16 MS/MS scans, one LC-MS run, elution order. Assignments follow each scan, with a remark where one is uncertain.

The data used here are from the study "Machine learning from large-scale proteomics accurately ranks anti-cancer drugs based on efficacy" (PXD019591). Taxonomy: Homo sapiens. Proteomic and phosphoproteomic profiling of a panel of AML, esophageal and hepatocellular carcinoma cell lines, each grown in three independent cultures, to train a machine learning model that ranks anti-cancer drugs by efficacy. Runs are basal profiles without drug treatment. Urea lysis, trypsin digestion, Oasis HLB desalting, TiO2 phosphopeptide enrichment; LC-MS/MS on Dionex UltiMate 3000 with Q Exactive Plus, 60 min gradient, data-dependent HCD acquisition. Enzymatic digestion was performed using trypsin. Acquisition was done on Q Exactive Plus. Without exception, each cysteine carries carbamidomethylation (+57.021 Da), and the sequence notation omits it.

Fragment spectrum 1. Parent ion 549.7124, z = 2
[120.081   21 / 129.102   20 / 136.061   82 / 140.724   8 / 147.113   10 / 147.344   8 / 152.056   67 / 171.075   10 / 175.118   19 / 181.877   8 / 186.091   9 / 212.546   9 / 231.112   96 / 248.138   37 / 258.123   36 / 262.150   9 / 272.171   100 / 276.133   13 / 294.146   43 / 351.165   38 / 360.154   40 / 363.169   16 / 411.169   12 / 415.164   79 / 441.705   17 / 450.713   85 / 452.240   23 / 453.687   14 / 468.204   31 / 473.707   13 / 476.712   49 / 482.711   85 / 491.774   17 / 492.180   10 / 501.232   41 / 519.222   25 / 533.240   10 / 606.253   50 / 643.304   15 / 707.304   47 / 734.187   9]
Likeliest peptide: QFTS(ph)SSSM(ox)K (confidence 40%) or QFTSSSS(ph)M(ox)K (confidence 25%) or QFTSS(ph)SSM(ox)K (confidence 20%) or QFT(ph)SSSSM(ox)K (confidence 5%)
Localization is not certain.
Observed mass: 1097.410 Da
Peak identities (first sequence):
m/z 120.081: Imm-F
m/z 129.102: y1-H2O+
m/z 147.113: y1+
m/z 248.138: a2+
m/z 258.123: b2-H2O+
m/z 276.133: b2+
m/z 294.146: y2+
m/z 360.154: b3-NH3+
m/z 363.169: y3-H2O+
m/z 468.204: y4+
m/z 533.240: b5-H3PO4+
m/z 707.304: b7-H3PO4+

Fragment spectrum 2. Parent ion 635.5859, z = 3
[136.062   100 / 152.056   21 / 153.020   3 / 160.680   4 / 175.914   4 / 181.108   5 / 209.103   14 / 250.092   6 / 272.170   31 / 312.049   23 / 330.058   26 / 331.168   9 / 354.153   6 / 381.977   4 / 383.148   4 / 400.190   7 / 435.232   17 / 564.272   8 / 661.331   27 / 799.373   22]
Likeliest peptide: HAYEGSSSGNSS(ph)PEYPR (confidence 45%) or HAYEGSSSGNS(ph)SPEYPR (confidence 15%) or HAYEGSS(ph)SGNSSPEYPR (confidence 10%) or HAYEGS(ph)SSGNSSPEYPR (confidence 10%) or another sequence or form (confidence 20%)
Localization is not certain.
Observed mass: 1903.736 Da
Peak identities (first sequence):
m/z 181.108: a2+
m/z 209.103: b2+
m/z 272.170: y2+
m/z 331.168: y5++
m/z 354.153: b3-H2O+
m/z 435.232: y3+
m/z 564.272: y4+
m/z 661.331: y5+

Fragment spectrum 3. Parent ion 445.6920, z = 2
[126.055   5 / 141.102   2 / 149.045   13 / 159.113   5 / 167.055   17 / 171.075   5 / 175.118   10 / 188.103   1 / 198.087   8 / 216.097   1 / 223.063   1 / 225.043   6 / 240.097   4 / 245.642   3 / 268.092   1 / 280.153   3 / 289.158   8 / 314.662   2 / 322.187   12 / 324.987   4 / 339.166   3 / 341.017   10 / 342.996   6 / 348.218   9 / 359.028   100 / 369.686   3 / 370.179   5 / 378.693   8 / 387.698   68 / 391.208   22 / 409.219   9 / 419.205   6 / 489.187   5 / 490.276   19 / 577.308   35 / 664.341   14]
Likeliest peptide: QSSVS(ph)FR (confidence 98%)
Molecular formula: C34H56N11O15P; Calculated mass: 889.3695 Da; Species: Homo sapiens; Observed mass: 889.369 Da
Peak identities:
m/z 175.118: y1+
m/z 188.103: a2+
m/z 198.087: b2-H2O+
m/z 216.097: b2+
m/z 245.642: y4-H3PO4++
m/z 289.158: y5-H3PO4++
m/z 322.187: y2+
m/z 391.208: y3-H3PO4+
m/z 489.187: y3+
m/z 490.276: y4-H3PO4+
m/z 577.308: y5-H3PO4+
m/z 664.341: y6-H3PO4+

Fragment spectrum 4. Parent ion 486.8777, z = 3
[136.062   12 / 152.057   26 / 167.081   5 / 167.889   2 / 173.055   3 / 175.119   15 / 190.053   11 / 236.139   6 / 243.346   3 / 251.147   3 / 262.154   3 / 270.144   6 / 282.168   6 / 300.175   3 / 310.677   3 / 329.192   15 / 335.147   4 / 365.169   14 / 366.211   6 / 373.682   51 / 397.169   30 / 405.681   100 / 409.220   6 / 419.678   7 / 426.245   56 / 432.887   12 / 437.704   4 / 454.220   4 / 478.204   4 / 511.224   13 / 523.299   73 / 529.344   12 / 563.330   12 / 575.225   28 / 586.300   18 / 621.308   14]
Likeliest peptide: (ac)-M(ox)DRNPS(ph)PPPPGR (confidence 99%)
Molecular formula: C57H92N19O22PS; Calculated mass: 1457.6123 Da; Species: Homo sapiens; Observed mass: 1457.611 Da
Peak identities:
m/z 175.119: y1+
m/z 190.053: b1+
m/z 262.154: y5++
m/z 310.677: y6++
m/z 329.192: y3+
m/z 409.220: y4-NH3+
m/z 419.678: b7-H3PO4++
m/z 426.245: y4+
m/z 454.220: p-H3PO4+++
m/z 511.224: b4-CH4SO+
m/z 523.299: y5+
m/z 575.225: b4+
m/z 586.300: y11-H3PO4++

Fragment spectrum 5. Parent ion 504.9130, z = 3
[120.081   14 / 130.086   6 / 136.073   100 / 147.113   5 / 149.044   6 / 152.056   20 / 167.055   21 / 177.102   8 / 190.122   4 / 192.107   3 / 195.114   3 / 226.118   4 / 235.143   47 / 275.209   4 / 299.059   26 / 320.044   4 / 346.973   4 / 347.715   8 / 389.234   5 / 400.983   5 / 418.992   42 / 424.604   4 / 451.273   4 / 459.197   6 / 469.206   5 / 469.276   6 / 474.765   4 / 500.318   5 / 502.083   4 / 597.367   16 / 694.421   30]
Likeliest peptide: YVGFGNT(ph)PPPQKK (confidence 99%)
Molecular formula: C67H102N17O21P; Calculated mass: 1511.7174 Da; Species: Homo sapiens; Observed mass: 1511.717 Da
Peak identities:
m/z 120.081: Imm-F
m/z 130.086: y1-NH3+
m/z 136.073: Imm-Y
m/z 147.113: y1+
m/z 195.114: int. PP
m/z 226.118: int. PQ
m/z 235.143: a2+
m/z 275.209: y2+
m/z 347.715: y6++
m/z 389.234: y7-H3PO4++
m/z 474.765: y9-H3PO4++
m/z 500.318: y4+
m/z 597.367: y5+
m/z 694.421: y6+

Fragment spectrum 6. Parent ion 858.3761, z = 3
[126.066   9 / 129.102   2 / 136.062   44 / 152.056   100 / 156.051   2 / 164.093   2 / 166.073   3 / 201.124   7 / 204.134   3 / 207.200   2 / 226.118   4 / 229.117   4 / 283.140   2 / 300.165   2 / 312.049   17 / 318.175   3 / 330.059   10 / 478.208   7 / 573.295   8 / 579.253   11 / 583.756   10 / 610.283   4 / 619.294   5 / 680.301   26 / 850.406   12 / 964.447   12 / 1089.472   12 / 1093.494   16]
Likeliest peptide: LSSERPS(ph)SDGEGVVENGITTCNGK (confidence 45%) or LSSERPSS(ph)DGEGVVENGITTCNGK (confidence 40%) or another sequence or form (confidence 15%)
Localization is not certain.
Species: Homo sapiens; Observed mass: 2572.106 Da
Peak identities (first sequence):
m/z 129.102: y1-H2O+
m/z 201.124: b2+
m/z 204.134: y2+
m/z 300.165: y3-H2O+
m/z 318.175: y3+
m/z 478.208: y4+
m/z 573.295: b5+
m/z 579.253: y5+
m/z 680.301: y6+
m/z 850.406: y8+
m/z 964.447: y9+
m/z 1093.494: y10+

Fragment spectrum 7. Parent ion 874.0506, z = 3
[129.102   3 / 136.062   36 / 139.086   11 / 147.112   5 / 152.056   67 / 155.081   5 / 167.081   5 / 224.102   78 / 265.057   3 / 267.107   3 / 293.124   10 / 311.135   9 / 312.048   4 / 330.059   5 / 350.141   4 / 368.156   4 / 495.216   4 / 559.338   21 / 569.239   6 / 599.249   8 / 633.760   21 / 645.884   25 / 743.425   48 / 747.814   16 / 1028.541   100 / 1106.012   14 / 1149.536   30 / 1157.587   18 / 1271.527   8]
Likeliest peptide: S(ph)PGSGSQSSGWHEVEPGMPSPTTLK (confidence 80%) or another sequence or form (confidence 20%)
Observed mass: 2619.130 Da
Peak identities:
m/z 129.102: y1-H2O+
m/z 147.112: y1+
m/z 155.081: int. PG
m/z 167.081: b2-H3PO4+
m/z 224.102: b3-H3PO4+
m/z 265.057: b2+
m/z 267.107: int. HE
m/z 311.135: b4-H3PO4+
m/z 368.156: b5-H3PO4+
m/z 495.216: int. HEVE
m/z 559.338: y5+
m/z 569.239: b12-H3PO4++
m/z 633.760: b13-H3PO4++
m/z 743.425: y7+
m/z 747.814: b15-H3PO4++
m/z 1028.541: y10+
m/z 1157.587: y11+

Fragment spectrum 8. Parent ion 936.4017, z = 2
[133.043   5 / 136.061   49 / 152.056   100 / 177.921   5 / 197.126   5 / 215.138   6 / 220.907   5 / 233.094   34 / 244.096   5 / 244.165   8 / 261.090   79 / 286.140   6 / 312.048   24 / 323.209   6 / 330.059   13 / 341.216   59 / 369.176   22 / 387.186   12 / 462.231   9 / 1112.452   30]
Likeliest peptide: MEIGDTLSTAEESS(ph)PPK (confidence 65%) or MEIGDTLSTAEES(ph)SPPK (confidence 10%) or MEIGDTLS(ph)TAEESSPPK (confidence 10%) or another sequence or form (confidence 15%)
Localization is not certain.
Species: Homo sapiens; Observed mass: 1870.789 Da
Peak identities (first sequence):
m/z 215.138: int. TL
m/z 233.094: a2+
m/z 244.165: y2+
m/z 261.090: b2+
m/z 286.140: int. IGD
m/z 323.209: y3-H2O+
m/z 341.216: y3+
m/z 387.186: int. IGDT
m/z 1112.452: y10+

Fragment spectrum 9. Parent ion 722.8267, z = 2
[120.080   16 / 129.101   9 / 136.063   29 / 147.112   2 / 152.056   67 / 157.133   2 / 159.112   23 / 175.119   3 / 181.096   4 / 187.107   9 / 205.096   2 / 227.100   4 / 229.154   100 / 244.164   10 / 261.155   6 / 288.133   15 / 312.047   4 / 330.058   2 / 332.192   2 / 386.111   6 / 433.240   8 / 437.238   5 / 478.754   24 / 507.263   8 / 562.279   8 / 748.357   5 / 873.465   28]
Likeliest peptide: DERLSFPS(ph)TANK (confidence 85%) or another sequence or form (confidence 15%)
Molecular formula: C58H94N17O24P; Calculated mass: 1443.6395 Da; Species: Homo sapiens; Observed mass: 1443.639 Da
Peak identities:
m/z 120.080: Imm-F
m/z 129.101: y1-H2O+
m/z 147.112: y1+
m/z 261.155: y2+
m/z 332.192: y3+
m/z 433.240: y4+
m/z 748.357: b6+

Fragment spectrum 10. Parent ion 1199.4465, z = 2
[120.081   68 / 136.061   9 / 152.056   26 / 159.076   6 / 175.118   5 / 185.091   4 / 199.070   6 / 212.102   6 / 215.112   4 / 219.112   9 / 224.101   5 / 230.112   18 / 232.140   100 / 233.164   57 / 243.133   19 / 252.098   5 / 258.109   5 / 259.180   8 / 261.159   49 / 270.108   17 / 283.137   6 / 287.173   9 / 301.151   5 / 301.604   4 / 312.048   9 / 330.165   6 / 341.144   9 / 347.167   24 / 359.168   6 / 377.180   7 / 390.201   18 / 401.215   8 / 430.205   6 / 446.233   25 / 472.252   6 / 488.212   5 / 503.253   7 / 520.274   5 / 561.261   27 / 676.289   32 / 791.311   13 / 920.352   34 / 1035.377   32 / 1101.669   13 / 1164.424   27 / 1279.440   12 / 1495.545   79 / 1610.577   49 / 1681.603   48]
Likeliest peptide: FLESAAADFS(ph)DEDEDDDVDGR (confidence 99%)
Molecular formula: C95H137N24O47P; Calculated mass: 2396.8806 Da; Species: Homo sapiens; Observed mass: 2396.878 Da
Peak identities:
m/z 120.081: Imm-F
m/z 159.076: int. SA
m/z 175.118: y1+
m/z 212.102: int. SAA-H2O
m/z 215.112: y2-NH3+
m/z 230.112: int. SAA
m/z 232.140: y2+
m/z 233.164: a2+
m/z 243.133: int. LE
m/z 258.109: int. AAD
m/z 261.159: b2+
m/z 301.151: int. SAAA
m/z 330.165: int. LES
m/z 347.167: y3+
m/z 390.201: b3+
m/z 446.233: y4+
m/z 561.261: y5+
m/z 676.289: y6+
m/z 791.311: y7+
m/z 920.352: y8+
m/z 1035.377: y9+
m/z 1164.424: y10+
m/z 1279.440: y11+
m/z 1495.545: y13-H3PO4+
m/z 1610.577: y14-H3PO4+
m/z 1681.603: y15-H3PO4+

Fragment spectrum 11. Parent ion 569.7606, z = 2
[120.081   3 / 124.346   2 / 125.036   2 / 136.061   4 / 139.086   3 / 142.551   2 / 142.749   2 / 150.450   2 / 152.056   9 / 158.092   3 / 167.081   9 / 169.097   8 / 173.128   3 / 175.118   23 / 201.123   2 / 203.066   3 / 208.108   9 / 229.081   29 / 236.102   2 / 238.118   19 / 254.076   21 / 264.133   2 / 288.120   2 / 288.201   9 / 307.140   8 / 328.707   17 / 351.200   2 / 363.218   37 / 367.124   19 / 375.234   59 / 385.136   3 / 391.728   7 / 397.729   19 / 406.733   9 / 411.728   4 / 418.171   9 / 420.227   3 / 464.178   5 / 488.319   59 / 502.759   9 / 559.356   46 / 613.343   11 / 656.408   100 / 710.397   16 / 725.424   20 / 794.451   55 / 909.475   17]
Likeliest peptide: (ac)-ADSS(ph)PALSLR (confidence 99%)
Molecular formula: C44H76N13O20P; Calculated mass: 1137.5067 Da; Species: Homo sapiens; Observed mass: 1137.507 Da
Peak identities:
m/z 158.092: y1-NH3+
m/z 169.097: int. PA
m/z 173.128: int. LS-CO
m/z 175.118: y1+
m/z 201.123: int. LS
m/z 203.066: int. DS
m/z 229.081: b2+
m/z 288.120: a3+
m/z 288.201: y2+
m/z 328.707: y6++
m/z 363.218: y7-H3PO4++
m/z 375.234: y3+
m/z 385.136: b4-H3PO4+
m/z 406.733: y8-H3PO4++
m/z 488.319: y4+
m/z 559.356: y5+
m/z 656.408: y6+
m/z 725.424: y7-H3PO4+

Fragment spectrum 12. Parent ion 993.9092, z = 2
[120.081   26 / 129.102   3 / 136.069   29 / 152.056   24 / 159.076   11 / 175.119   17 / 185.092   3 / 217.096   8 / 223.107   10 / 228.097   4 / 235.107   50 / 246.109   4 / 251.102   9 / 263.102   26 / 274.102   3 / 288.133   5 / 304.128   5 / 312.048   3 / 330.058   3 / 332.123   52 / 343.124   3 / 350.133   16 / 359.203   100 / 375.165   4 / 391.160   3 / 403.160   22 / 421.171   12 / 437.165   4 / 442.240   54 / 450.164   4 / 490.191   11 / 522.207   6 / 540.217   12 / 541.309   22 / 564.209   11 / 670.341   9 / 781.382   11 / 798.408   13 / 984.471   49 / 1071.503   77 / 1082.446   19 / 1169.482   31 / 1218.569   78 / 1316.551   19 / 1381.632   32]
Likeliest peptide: DFSASYFSGEQEVT(ph)PSR (confidence 98%)
Molecular formula: C83H120N21O34P; Calculated mass: 1985.8044 Da; Species: Homo sapiens; Observed mass: 1985.804 Da
Peak identities:
m/z 120.081: Imm-F
m/z 159.076: int. SA
m/z 175.119: y1+
m/z 185.092: int. PS
m/z 223.107: int. SY-CO
m/z 228.097: int. SAS-H2O
m/z 235.107: a2+
m/z 246.109: int. SAS
m/z 251.102: int. SY
m/z 263.102: b2+
m/z 274.102: int. SGE
m/z 332.123: b3-H2O+
m/z 350.133: b3+
m/z 359.203: y3+
m/z 403.160: b4-H2O+
m/z 421.171: b4+
m/z 442.240: y4-H3PO4+
m/z 490.191: b5-H2O+
m/z 522.207: y4-H2O+
m/z 540.217: y4+
m/z 541.309: y5-H3PO4+
m/z 798.408: y7-H3PO4+
m/z 984.471: y9-H3PO4+
m/z 1071.503: y10-H3PO4+
m/z 1082.446: y9+
m/z 1169.482: y10+
m/z 1218.569: y11-H3PO4+
m/z 1316.551: y11+
m/z 1381.632: y12-H3PO4+

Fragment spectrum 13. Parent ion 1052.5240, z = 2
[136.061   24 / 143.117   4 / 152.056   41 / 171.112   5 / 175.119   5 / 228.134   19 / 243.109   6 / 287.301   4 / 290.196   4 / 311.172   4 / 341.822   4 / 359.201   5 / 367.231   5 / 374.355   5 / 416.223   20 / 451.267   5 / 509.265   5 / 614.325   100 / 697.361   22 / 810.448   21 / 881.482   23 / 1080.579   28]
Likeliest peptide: GLGLGANLTEAQALT(ph)PTGPSR (confidence 99%)
Molecular formula: C86H147N26O33P; Calculated mass: 2103.0361 Da; Species: Homo sapiens; Observed mass: 2103.033 Da
Peak identities:
m/z 143.117: a2+
m/z 171.112: b2+
m/z 175.119: y1+
m/z 228.134: b3+
m/z 243.109: int. GAN
m/z 359.201: y3+
m/z 416.223: y4+
m/z 451.267: b6-H2O+
m/z 614.325: y6+
m/z 697.361: y7-H3PO4+
m/z 810.448: y8-H3PO4+
m/z 881.482: y9-H3PO4+
m/z 1080.579: y11-H3PO4+

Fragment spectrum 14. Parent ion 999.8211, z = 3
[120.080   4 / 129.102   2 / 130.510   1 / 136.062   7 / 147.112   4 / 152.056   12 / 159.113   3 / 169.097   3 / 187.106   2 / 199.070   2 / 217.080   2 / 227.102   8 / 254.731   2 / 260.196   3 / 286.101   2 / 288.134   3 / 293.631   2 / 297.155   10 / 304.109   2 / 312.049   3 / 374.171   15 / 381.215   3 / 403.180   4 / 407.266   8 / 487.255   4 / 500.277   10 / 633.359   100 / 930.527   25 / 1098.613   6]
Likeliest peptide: VSESPSPVTTNTPAQFASVS(ph)PTVPEFLK (confidence 85%) or another sequence or form (confidence 15%)
Molecular formula: C131H206N31O47P; Calculated mass: 2996.4420 Da; Species: Homo sapiens; Observed mass: 2996.441 Da
Peak identities:
m/z 120.080: Imm-F
m/z 129.102: y1-H2O+
m/z 147.112: y1+
m/z 159.113: a2+
m/z 169.097: b2-H2O+
m/z 187.106: b2+
m/z 199.070: int. SE-H2O
m/z 217.080: int. SE
m/z 227.102: int. PE
m/z 260.196: y2+
m/z 297.155: int. PAQ
m/z 374.171: int. PEF
m/z 381.215: int. PSPV
m/z 403.180: b4+
m/z 407.266: y3+
m/z 487.255: int. PEFL
m/z 500.277: y9-H3PO4++
m/z 633.359: y5+
m/z 930.527: y8+
m/z 1098.613: y10-H3PO4+

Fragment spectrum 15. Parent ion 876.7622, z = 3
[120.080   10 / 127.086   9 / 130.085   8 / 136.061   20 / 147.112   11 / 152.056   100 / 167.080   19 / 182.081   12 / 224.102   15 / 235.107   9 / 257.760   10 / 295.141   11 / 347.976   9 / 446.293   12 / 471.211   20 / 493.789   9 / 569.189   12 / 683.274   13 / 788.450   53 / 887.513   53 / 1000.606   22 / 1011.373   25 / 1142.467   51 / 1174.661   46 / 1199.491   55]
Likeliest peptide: ACRT(ph)PESFLGPSASSLVNLDSLVK (confidence 90%)
Molecular formula: C110H183N30O40PS; Calculated mass: 2627.2666 Da; Species: Homo sapiens; Observed mass: 2627.265 Da
Peak identities:
m/z 120.080: Imm-F
m/z 130.085: y1-NH3+
m/z 147.112: y1+
m/z 235.107: int. SF
m/z 446.293: y4+
m/z 471.211: b4-H3PO4+
m/z 569.189: b4+
m/z 683.274: b12-H2O++
m/z 788.450: y7+
m/z 887.513: y8+
m/z 1000.606: y9+
m/z 1011.373: b8-H2O+
m/z 1142.467: b9+
m/z 1174.661: y11+
m/z 1199.491: b10+

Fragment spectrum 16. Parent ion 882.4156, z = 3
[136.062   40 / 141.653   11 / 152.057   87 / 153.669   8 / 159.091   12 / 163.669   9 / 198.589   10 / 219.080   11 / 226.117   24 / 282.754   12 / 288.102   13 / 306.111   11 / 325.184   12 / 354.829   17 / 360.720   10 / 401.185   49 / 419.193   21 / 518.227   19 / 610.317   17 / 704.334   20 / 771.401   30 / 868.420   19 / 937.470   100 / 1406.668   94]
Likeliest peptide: SMSLIPTSPQVPGEWPS(ph)PEELGAR (confidence 90%)
Molecular formula: C113H178N29O40PS; Calculated mass: 2644.2244 Da; Species: Homo sapiens; Observed mass: 2644.225 Da
Peak identities:
m/z 159.091: Imm-W
m/z 219.080: b2+
m/z 226.117: int. PQ
m/z 288.102: b3-H2O+
m/z 306.111: b3+
m/z 401.185: b4-H2O+
m/z 419.193: b4+
m/z 518.227: y9++
m/z 610.317: int. PTSPQV
m/z 771.401: y7+
m/z 937.470: y9-H3PO4+
m/z 1406.668: y13-H3PO4+